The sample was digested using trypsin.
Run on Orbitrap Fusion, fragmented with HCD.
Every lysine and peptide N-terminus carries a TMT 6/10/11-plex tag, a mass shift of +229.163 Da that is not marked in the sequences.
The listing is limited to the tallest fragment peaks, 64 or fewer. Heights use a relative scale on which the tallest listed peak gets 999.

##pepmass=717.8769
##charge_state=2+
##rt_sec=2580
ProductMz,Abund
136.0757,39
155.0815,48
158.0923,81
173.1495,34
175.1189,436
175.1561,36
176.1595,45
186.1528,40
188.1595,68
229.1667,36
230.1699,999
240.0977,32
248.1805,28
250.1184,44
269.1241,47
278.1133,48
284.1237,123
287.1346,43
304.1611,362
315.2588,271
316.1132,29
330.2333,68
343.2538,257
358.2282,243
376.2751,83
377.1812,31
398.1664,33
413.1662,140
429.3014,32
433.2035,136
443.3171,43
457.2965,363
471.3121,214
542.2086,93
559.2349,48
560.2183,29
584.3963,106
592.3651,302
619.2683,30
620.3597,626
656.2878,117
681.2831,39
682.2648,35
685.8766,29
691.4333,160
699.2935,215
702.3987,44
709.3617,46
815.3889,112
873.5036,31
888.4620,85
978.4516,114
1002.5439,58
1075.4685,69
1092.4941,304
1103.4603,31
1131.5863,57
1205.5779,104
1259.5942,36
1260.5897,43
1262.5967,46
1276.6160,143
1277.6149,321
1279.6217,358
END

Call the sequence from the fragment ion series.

Converting the precursor at m/z 717.8769 (2+) to neutral mass gives 1433.739 Da.

With water plus a proton (19.018) as the starting point, the y ladder from the C-terminus reads:
y1 175.1189: +156.1011 = R
y2 304.1611: +129.0422 = E
y3 433.2035: +129.0424 = E
y? 619.2683: +186.0648 = a gap that may be W, or A + D, or E + G (this step gives no order)
y? 815.3889: +196.1206 = a gap that may be P + V (this step gives no order)
y? 978.4516: +163.0627 = Y
y? 1092.4941: +114.0425 = N
Last y ion to MH+: 342.25 = L/I with the terminal +229.16

Stepping through the b ions from the N-terminus, beginning from a proton (1.007):
b1 343.2538: +342.2465 = L/I with the terminal +229.16
b2 457.2965: +114.0427 = N
b3 620.3597: +163.0632 = Y
b? 873.5036: +253.1439 = a gap that may be P + R (this step gives no order)
b? 1002.5439: +129.0403 = E
b? 1131.5863: +129.0424 = E
Remainder from the last b ion to MH+ minus water: 285.15 = a gap that may be E + R, or V + W (this step gives no order)

From b 873.5036, y 619.2683 and the neutral mass: 57.02 = G

Sequence with mass gaps: LNY[196.1206]GEEER. I and L are not distinguished.

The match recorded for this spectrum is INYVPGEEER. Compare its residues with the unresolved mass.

VP weighs 196.121, for the gap of 196.1206.
Whole peptide: calculated 1433.735 Da, measured 1433.739.

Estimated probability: 99%
Fragment annotation:
y1	175.1189
y2	304.1611
y3	433.2035
y5	619.2683
y7	815.3889
y8	978.4516
y9	1092.4941
b1	343.2538
b2	457.2965
b3	620.3597
b6	873.5036
b7	1002.5439
b8	1131.5863
y1-NH3	158.0923
y2-NH3	287.1346
y6-NH3	699.2935
y9-NH3	1075.4685
b4-NH3	702.3987
a1	315.2588
a2	429.3014
a3	592.3651
parent-NH3++	709.3617
internal-PG	155.0815
internal-NY-CO	250.1184
internal-NY	278.1133
internal-PGE	284.1237
internal-GEE	316.1132
internal-NYV	377.1812
internal-PGEE	413.1662
internal-PGEEE	542.2086
immonium Y	136.0757
cleaved tag	230.1699